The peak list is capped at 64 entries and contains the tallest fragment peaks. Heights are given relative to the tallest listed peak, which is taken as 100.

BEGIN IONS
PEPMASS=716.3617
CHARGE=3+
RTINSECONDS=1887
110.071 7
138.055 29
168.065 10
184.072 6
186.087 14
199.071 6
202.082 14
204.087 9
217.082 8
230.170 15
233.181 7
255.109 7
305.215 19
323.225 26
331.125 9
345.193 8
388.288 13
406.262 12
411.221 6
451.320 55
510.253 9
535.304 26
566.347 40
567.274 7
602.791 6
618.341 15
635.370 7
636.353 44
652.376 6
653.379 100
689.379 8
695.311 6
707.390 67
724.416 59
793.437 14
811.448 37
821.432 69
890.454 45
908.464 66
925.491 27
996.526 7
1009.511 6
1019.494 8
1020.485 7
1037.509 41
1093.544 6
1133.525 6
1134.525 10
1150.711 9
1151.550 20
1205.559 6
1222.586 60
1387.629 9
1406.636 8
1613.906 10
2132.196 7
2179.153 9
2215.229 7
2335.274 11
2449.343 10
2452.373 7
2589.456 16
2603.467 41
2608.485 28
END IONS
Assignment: [+304.2071]-TETANSENANSASDK[+304.2071] (very strong)
PTMs: a TMTpro tag on the N-terminus and a TMTpro tag on K15
Molecular formula: C74[13C]14H145N21[15N]4O36
Monoisotopic mass: 2146.0635 Da
Explained intensity: 73%
Neutral mass: 2146.063 Da
Peaks accounted for: internal NS-H2O = 184.072; internal AN = 186.087; internal SE-H2O = 199.071; internal NS = 202.082; internal SE = 217.082; intact tag = 305.215; internal NSE = 331.125; b1 = 406.262; y1 = 451.320; b2 = 535.304; y2 = 566.347; b3-H2O = 618.341; y3-H2O = 635.370; b3 = 636.353; y3 = 653.379; b4-H2O = 689.379; b4 = 707.390; y4 = 724.416; y5-H2O = 793.437; y5 = 811.448; b5 = 821.432; b6-H2O = 890.454; b6 = 908.464; y6 = 925.491; y7 = 996.526; a7 = 1009.511; b7-H2O = 1019.494; b7-NH3 = 1020.485; b7 = 1037.509; y8-NH3 = 1093.544; b8-NH3 = 1134.525; b8 = 1151.550; b9-NH3 = 1205.559; b9 = 1222.586; b11-NH3 = 1406.636

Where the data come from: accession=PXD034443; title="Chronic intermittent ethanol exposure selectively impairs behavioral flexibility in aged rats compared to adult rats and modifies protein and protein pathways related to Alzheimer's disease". Taxonomy: Rattus norvegicus. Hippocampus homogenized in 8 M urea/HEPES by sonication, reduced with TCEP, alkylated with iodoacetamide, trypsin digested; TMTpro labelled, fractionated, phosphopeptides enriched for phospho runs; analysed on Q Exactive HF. Experimental condition: material: hippocampus; time: young adult (8 weeks old at start); tmt mix: ethanol gavage and water gavage rats; fraction: 12. Digest: trypsin. Acquired on Q Exactive HF.